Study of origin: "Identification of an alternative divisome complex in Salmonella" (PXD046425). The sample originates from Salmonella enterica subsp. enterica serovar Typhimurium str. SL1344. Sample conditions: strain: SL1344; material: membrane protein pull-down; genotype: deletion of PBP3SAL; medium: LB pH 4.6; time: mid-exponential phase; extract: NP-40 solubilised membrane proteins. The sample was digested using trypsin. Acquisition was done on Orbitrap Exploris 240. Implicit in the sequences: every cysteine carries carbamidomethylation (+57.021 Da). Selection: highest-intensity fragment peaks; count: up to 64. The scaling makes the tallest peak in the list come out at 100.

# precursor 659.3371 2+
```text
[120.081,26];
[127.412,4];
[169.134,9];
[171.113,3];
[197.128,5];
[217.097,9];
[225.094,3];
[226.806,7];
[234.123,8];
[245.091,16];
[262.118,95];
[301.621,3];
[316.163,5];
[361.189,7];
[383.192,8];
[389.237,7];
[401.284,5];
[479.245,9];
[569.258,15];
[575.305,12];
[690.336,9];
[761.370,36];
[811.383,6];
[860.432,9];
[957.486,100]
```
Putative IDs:
1. FNVPVADADLEK (prob. 0.50)
2. FNVPVADADIEK (prob. 0.50)
The sequence fits with Ile and with Leu.
Identified fragments, taking the likeliest candidate: y3 +LEK at 389.237; y5 +AD at 575.305; y6 +D at 690.336; y7 +A at 761.370; y8 +V at 860.432; y9 +P at 957.486; y9++ at 479.245; b2 +FN at 262.118; b3 +V at 361.189; b2-NH3 at 245.091; a2 at 234.123; int(VP-CO) at 169.134; int(VA) at 171.113; int(VP) at 197.128; int(PVAD) at 383.192; int(PVADAD) at 569.258; imm F at 120.081